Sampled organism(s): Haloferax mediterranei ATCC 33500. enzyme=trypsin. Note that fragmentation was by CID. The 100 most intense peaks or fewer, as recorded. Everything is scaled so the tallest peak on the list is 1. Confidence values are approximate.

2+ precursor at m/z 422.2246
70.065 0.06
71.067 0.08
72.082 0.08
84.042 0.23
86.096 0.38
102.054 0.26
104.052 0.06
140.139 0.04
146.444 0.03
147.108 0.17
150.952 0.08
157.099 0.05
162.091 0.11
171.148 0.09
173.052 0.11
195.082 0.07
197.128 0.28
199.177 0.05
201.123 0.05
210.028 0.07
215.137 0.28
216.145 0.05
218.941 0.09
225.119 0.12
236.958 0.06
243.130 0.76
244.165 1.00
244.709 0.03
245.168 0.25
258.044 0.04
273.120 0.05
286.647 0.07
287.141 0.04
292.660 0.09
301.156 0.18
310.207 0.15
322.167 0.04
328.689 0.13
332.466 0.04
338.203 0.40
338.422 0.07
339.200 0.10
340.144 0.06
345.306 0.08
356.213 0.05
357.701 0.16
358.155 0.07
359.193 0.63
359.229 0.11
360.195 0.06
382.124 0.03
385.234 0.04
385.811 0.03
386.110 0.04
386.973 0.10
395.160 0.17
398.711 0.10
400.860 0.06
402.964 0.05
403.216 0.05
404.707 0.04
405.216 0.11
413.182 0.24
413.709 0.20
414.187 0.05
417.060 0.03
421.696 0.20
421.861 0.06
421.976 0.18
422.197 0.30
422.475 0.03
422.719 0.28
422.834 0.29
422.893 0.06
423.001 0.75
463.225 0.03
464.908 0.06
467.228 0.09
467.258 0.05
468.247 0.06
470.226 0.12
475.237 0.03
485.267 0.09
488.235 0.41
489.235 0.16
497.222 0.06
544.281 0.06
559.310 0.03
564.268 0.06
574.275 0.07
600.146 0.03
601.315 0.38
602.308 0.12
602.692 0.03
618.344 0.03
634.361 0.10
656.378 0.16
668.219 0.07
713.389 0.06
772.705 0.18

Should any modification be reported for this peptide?
None.

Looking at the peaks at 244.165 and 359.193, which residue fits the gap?
With a residue mass of 115.027, aspartate (D) matches the gap of 115.028.

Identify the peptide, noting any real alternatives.
ELLEDPK (highly likely)

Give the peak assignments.
- 244.165: y2+
- 243.130: b2+
- 359.193: y3+
- 488.235: y4+
- 338.203: b3-H2O+
- 601.315: y5+
- 86.096: Imm-L/I
- 215.137: a2+
- 102.054: a1+
- 245.168: y2+ M+1
- 413.709: p-NH3++
- 301.156: y5++
- 489.235: y4+ M+1
- 357.701: y6++
- 470.226: y4-H2O+
- 225.119: b2-H2O+
- 485.267: b4+
- 360.195: y3+ M+1
- 70.065: Imm-P
- 356.213: b3+
- 467.258: b4-H2O+

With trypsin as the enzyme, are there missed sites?
Count: 0.

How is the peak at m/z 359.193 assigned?
Peak m/z 359.193 -> y3+: the last 3 residues (DPK), charge 1+.